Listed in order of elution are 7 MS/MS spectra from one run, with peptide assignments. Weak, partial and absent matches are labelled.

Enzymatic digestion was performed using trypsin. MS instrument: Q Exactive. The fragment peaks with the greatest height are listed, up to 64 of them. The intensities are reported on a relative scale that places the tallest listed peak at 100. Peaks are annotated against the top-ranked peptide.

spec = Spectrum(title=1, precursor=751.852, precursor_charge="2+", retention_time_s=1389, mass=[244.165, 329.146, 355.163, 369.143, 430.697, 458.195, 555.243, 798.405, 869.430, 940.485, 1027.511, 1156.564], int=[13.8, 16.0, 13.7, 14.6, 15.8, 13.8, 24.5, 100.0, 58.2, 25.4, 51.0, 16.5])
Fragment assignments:
* 244.165 = y2
* 798.405 = y7
* 869.430 = y8
* 940.485 = y9
* 1027.511 = y10
* 1156.564 = y11
* 329.146 = b4-H2O
* 458.195 = b5-H2O
* 355.163 = int. PEQ
* 555.243 = int. PEQEA
Peptide: ASSTESAAPEQEAPK
Posterior probability: 90%

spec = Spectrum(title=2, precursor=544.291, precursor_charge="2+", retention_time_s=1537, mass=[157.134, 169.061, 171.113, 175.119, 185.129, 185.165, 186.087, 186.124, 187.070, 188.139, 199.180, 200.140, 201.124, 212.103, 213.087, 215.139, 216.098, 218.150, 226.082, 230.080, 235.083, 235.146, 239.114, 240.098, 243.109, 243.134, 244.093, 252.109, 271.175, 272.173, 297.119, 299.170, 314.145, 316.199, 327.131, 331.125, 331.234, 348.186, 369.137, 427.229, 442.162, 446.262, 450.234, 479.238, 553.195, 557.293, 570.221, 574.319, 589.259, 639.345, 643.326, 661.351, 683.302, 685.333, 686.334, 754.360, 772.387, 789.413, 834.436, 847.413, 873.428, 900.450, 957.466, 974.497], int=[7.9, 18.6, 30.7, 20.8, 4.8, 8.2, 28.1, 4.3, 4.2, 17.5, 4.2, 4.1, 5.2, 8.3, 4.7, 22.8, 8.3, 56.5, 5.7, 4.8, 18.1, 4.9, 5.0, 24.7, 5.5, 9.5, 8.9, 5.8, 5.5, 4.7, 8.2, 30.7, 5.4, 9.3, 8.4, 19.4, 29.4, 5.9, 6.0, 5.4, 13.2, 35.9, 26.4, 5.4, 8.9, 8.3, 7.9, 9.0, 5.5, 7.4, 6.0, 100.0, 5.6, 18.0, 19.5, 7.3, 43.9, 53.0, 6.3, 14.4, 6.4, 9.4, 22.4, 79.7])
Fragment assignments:
* 218.150 = y2
* 331.234 = y3
* 446.262 = y4
* 574.319 = y5
* 661.351 = y6
* 789.413 = y7
* 974.497 = y9
* 171.113 = b2
* 299.170 = b3
* 427.229 = b4
* 200.140 = y2-H2O
* 201.124 = y2-NH3
* 557.293 = y5-NH3
* 772.387 = y7-NH3
* 900.450 = y8-NH3
* 450.234 = y8-H2O²⁺
* 957.466 = y9-NH3
* 479.238 = y9-NH3²⁺
* 271.175 = a3
* 157.134 = int. LA-CO
* 185.129 = int. LA
* 186.087 = int. GQ
* 216.098 = int. QS
* 244.093 = int. QD
* 314.145 = int. GQQ
* 331.125 = int. SQD
Peptide: LGQQSQDLAK
Posterior probability: 99%

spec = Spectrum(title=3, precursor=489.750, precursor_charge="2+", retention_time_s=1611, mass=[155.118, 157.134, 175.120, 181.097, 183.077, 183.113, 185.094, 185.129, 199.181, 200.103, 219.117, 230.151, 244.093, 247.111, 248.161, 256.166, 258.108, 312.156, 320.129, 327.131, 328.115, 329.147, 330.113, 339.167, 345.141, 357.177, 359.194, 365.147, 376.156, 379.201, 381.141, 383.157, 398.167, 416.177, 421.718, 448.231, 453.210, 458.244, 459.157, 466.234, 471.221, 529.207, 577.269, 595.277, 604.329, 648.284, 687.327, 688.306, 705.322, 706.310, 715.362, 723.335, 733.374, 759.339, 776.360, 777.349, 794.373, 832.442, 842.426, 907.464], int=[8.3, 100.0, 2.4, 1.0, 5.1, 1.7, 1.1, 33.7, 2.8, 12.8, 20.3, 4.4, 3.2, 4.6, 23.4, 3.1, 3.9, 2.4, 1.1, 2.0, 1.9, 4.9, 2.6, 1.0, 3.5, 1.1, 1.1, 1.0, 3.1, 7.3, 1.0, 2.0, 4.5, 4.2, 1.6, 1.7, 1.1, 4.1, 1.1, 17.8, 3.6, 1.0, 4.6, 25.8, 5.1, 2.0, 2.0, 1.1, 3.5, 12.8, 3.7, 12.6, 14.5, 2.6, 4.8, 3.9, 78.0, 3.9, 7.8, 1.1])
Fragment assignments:
* 248.161 = y2
* 379.201 = y3
* 466.234 = y4
* 595.277 = y5
* 723.335 = y6
* 794.373 = y7
* 907.464 = y8
* 185.129 = b2
* 256.166 = b3
* 230.151 = y2-H2O
* 577.269 = y5-H2O
* 705.322 = y6-H2O
* 706.310 = y6-NH3
* 776.360 = y7-H2O
* 777.349 = y7-NH3
* 157.134 = a2
* 200.103 = int. AQ
* 258.108 = int. QE
* 320.129 = int. SMT
* 327.131 = int. QES-H2O
* 329.147 = int. AQE
* 345.141 = int. QES
* 416.177 = int. AQES
Peptide: AIAQESMTK
Posterior probability: 98%

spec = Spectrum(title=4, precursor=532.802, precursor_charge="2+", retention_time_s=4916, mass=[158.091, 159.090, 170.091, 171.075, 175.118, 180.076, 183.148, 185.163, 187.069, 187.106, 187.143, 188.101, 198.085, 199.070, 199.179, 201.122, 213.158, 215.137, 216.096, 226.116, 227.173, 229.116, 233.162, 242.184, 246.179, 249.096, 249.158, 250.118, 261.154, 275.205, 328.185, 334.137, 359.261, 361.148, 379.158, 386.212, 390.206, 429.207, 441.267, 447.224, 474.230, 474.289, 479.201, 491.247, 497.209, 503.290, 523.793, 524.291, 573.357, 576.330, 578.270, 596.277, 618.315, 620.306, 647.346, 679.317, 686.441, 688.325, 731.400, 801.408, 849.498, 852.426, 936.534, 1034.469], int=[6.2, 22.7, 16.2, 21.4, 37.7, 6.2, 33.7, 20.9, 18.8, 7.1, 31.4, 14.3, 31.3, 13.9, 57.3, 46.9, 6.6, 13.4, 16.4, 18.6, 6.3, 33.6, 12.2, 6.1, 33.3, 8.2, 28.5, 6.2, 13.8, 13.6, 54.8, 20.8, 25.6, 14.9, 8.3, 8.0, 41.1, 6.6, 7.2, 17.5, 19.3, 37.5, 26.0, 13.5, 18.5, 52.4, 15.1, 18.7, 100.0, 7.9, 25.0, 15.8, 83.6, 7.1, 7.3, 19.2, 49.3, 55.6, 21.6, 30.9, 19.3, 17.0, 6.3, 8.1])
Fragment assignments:
* 246.179 = y2
* 359.261 = y3
* 474.289 = y4
* 573.357 = y5
* 686.441 = y6
* 849.498 = y7
* 936.534 = y8
* 216.096 = b2
* 379.158 = b3
* 198.085 = b2-H2O
* 199.070 = b2-NH3
* 361.148 = b3-H2O
* 474.230 = b4-H2O
* 688.325 = b6-H2O
* 801.408 = b7-H2O
* 188.101 = a2
* 523.793 = p-H2O²⁺
* 524.291 = p-NH3²⁺
* 328.185 = int. IVD
* 441.267 = int. IVDL
* 491.247 = int. YIVD
Peptide: QSYIVDLVK
Posterior probability: 99%

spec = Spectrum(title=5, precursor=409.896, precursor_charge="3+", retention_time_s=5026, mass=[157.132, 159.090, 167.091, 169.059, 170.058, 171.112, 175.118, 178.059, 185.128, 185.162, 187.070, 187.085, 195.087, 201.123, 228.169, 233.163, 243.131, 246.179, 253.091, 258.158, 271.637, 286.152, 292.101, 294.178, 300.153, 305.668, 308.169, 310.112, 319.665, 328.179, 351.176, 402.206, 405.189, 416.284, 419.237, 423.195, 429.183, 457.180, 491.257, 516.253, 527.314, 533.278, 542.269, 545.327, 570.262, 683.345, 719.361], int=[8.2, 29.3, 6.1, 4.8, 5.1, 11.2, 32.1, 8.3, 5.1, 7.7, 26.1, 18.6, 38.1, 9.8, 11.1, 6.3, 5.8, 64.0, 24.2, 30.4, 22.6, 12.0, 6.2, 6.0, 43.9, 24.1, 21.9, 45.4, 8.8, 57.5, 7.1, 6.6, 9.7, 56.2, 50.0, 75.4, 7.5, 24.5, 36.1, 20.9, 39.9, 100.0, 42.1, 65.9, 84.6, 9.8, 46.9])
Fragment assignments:
* 246.179 = y2
* 416.284 = y4
* 545.327 = y5
* 171.112 = b2
* 308.169 = b3
* 423.195 = b4
* 570.262 = b5
* 683.345 = b6
* 228.169 = y2-H2O
* 527.314 = y5-H2O
* 405.189 = b4-H2O
* 542.269 = a5
* 300.153 = int. IEG
* 310.112 = int. GHD
* 457.180 = int. GHDF
Peptide: LGHDFIEGLVK
Posterior probability: 95%

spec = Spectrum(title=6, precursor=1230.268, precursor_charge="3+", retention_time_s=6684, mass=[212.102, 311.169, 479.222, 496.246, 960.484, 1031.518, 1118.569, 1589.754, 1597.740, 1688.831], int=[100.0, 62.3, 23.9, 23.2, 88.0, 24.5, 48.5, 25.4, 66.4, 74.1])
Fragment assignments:
* 960.484 = y8
* 1031.518 = y9
* 1688.831 = y15
* 496.246 = b5
* 1589.754 = b15
* 479.222 = b5-NH3
* 212.102 = int. NP
* 311.169 = int. PNV
Peptide: ANPNVSIQEVTGNQHYTFPMLTQSAPFNDVNVR
Posterior probability: 60%

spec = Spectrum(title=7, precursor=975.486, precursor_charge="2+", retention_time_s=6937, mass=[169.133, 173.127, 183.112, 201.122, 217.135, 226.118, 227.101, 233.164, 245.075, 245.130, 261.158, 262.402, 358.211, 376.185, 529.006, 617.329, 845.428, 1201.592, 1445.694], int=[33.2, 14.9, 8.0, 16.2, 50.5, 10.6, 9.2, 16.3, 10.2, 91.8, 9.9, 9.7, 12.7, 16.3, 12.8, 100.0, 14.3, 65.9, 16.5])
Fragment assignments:
* 617.329 = y5
* 845.428 = y7
* 1201.592 = y11
* 1445.694 = y13
* 245.130 = b2
* 358.211 = b3
* 217.135 = a2
* 227.101 = int. EP
* 233.164 = int. LF-CO
* 245.075 = int. DE
* 261.158 = int. LF
* 376.185 = int. LFD
Peptide: IMLFDEPTSALDPEMIK
Posterior probability: 90%